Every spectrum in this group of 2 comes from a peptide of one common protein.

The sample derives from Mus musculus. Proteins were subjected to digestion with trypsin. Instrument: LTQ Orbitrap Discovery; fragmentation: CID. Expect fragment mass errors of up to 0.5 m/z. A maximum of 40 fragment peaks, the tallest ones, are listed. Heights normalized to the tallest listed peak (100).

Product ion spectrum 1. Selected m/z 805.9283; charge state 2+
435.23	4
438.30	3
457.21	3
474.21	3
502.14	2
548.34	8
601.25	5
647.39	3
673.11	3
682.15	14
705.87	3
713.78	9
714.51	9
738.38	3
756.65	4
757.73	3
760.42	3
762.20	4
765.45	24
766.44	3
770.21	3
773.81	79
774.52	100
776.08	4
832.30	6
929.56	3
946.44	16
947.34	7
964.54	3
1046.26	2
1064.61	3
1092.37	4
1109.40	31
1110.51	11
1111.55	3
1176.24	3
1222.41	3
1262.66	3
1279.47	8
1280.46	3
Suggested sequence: ALM[Oxidation]GLYNGQVLC[Carbamidomethyl]KK, 99%
Assigned peaks: 435.23 (y3) | 474.21 (a5) | 502.14 (b5) | 548.34 (y4) | 713.78 (y12²⁺) | 762.20 (b7-NH3) | 832.30 (y7) | 929.56 (y8-NH3) | 946.44 (y8) | 964.54 (b9) | 1109.40 (y9) | 1110.51 (y9 13C) | 1262.66 (y11-NH3) | 1279.47 (y11) | 1280.46 (y11 13C)

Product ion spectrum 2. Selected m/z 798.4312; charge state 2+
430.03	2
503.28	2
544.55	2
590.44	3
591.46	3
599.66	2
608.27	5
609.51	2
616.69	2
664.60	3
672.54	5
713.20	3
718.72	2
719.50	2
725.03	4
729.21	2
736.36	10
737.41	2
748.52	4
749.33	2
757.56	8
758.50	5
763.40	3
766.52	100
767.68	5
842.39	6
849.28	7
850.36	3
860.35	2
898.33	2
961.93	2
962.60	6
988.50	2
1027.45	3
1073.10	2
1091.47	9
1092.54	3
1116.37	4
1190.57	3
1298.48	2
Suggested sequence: FGGGSVELLKQM[Oxidation]VSK, 99%
Assigned peaks: 608.27 (y5) | 725.03 (y14²⁺) | 729.21 (b8-H2O) | 736.36 (y6) | 737.41 (y6 13C) | 842.39 (b9-H2O) | 849.28 (y7) | 850.36 (y7 13C) | 860.35 (b9) | 962.60 (y8) | 988.50 (b10) | 1091.47 (y9) | 1092.54 (y9 13C) | 1116.37 (b11) | 1190.57 (y10)

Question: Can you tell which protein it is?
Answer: Trifunctional enzyme subunit alpha, mitochondrial (Hadha, Q8BMS1).

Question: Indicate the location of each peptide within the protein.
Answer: ALMGLYNGQVLCKK (338-351), FGGGSVELLKQMVSK (611-625).

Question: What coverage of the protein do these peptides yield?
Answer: 29/763 residues (4%).